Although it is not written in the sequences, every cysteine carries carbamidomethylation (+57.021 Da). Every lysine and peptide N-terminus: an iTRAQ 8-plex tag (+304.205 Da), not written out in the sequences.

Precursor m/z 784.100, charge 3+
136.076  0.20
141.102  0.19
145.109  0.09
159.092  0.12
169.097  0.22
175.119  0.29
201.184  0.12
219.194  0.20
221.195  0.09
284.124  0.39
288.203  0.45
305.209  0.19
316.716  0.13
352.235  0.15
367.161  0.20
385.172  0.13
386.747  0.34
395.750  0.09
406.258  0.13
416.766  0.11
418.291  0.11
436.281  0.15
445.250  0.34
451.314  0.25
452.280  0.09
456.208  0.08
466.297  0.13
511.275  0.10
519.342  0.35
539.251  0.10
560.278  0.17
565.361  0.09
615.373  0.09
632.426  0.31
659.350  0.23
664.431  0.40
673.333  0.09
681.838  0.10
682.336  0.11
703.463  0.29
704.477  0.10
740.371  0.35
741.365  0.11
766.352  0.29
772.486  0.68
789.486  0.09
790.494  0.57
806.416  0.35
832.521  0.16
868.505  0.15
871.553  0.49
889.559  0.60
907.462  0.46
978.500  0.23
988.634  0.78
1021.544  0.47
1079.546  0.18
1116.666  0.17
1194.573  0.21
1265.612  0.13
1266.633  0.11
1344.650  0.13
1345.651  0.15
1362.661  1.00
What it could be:
#1 TILASVVPADTATFVDAAQR (0.99)
Molecular formula: C97[13C]7H172N27[15N]O33
Theoretical neutral mass: 2349.2847 Da
Explained intensity: 60%
Protein: ATPase of the ABC class C-terminal domain-containing protein (PTTT1_LOCUS3208, A0A8J9SDV1)
Location: 168-187
Measured neutral mass: 2349.278 Da
Residues the ladder does not order: A17-Q19
Peak identities:
int(PA-28)	141.102
int(PA)	169.097
y1	175.119
int(PAD)	284.124
int(PADT)	385.172
b1	406.258
y4	445.250
int(PADTA)	456.208
b2	519.342
y5	560.278
b3	632.426
y6	659.350
y13^2	681.838
y13^2 isotope	682.336
b4	703.463
b5-18	772.486
b5	790.494
y7	806.416
b6-18	871.553
b6	889.559
y8	907.462
y9	978.500
b7	988.634
y10	1079.546
y11	1194.573
y12	1265.612
y13-18	1344.650
y13-17	1345.651
y13	1362.661

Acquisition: The sample is from Phaeodactylum tricornutum. Trypsin digestion, iTRAQ 8-plex labelling, fractionation, IMAC phosphopeptide enrichment for phospho runs, LC-MS/MS on LTQ Orbitrap Velos or Velos Pro. The sample: material: cells. The sample was digested using trypsin. Measurements were performed with LTQ Orbitrap Velos as the instrument.